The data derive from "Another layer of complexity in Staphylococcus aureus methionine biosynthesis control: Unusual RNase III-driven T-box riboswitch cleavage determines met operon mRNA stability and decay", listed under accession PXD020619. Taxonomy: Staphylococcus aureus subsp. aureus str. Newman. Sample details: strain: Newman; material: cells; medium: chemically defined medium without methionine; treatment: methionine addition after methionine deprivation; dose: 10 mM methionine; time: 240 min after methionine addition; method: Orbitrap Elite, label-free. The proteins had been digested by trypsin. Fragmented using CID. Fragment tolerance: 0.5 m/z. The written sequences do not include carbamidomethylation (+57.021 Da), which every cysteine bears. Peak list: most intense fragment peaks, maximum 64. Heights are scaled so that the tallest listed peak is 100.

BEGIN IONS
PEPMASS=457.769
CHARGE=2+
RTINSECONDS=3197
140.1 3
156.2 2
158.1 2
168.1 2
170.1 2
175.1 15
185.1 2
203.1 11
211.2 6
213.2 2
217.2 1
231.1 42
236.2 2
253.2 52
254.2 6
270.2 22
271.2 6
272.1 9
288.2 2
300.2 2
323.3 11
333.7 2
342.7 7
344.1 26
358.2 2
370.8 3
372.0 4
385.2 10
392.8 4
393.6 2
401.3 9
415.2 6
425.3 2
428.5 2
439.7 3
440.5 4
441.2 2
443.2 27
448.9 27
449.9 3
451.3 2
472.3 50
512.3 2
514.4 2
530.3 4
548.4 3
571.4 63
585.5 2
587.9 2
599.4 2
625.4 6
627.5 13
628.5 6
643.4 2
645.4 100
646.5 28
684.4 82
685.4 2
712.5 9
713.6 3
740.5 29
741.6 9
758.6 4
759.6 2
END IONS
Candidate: TEIVSIPR [99%]
Cleavages seen: 6 of 7
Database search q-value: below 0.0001
Taxon: Staphylococcus aureus
Observed mass: 913.523 Da
Order taken from the database: T1-E2
Ion assignments:
  684.4 y6
  571.4 y5
  472.3 y4
  231.1 b2
  740.5 b7
  448.9 p-H2O++
  443.2 b4
  344.1 b3
  175.1 y1
  203.1 a2
  385.2 y3
  272.1 y2
  741.6 b7 isotope
  342.7 y6++
  625.4 b6-H2O
  530.3 b5
  158.1 y1-NH3
  643.4 b6
  512.3 b5-H2O
  685.4 y6 isotope